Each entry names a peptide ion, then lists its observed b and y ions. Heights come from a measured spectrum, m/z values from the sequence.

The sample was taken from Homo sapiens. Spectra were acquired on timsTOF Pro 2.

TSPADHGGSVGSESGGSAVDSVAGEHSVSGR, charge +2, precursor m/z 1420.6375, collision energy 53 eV
286.14 809 b3
609.26 999 b6
828.40 949 y8
899.43 619 y9
1053.46 719 b12
1182.50 899 b13
1326.56 669 b15

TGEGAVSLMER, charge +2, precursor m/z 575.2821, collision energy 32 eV
345.14 999 b4
416.18 394 b5
435.20 208 y3
515.25 397 b6
548.29 386 y4
635.32 462 y5
734.39 344 y6
805.42 390 y7
846.40 299 b9
862.45 318 y8
991.49 38 y9
1048.51 87 y10

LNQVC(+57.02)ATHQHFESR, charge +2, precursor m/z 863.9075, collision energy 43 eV
262.15 693 y2
356.19 433 b3
391.19 733 y3
455.26 704 b4
538.26 624 y4
615.29 549 b5
675.32 797 y5
686.33 999 b6
787.38 843 b7
803.38 554 y6
924.44 583 b8
940.44 468 y7
1041.49 294 y8
1052.49 433 b9
1112.52 537 y9
1189.55 375 b10
1272.55 549 y10
1336.62 254 b11
1371.62 219 y11
1465.66 185 b12

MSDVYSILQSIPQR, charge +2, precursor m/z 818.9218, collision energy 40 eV
334.11 479 b3
400.23 485 y3
433.18 219 b4
513.31 502 y4
596.24 347 b5
600.35 370 y5
683.27 167 b6
728.40 416 y6
841.49 578 y7
909.44 462 b8
954.57 462 y8
1037.50 456 b9
1041.61 999 y9
1124.53 214 b10
1204.67 115 y10
1303.74 335 y11

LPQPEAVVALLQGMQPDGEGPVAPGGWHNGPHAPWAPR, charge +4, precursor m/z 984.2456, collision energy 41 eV
339.20 577 b3
626.34 673 y5
697.38 192 y6
735.40 585 b7
818.90 999 y15^2+
834.47 622 b8
854.42 829 y16^2+
905.51 666 b9
931.49 392 y8
952.48 843 y18^2+
980.99 503 y19^2+
1018.59 622 b10
1045.51 488 y20^2+
1074.02 296 y21^2+
1131.68 533 b11
1180.06 725 y23^2+
1244.09 562 y24^2+
1447.80 266 b14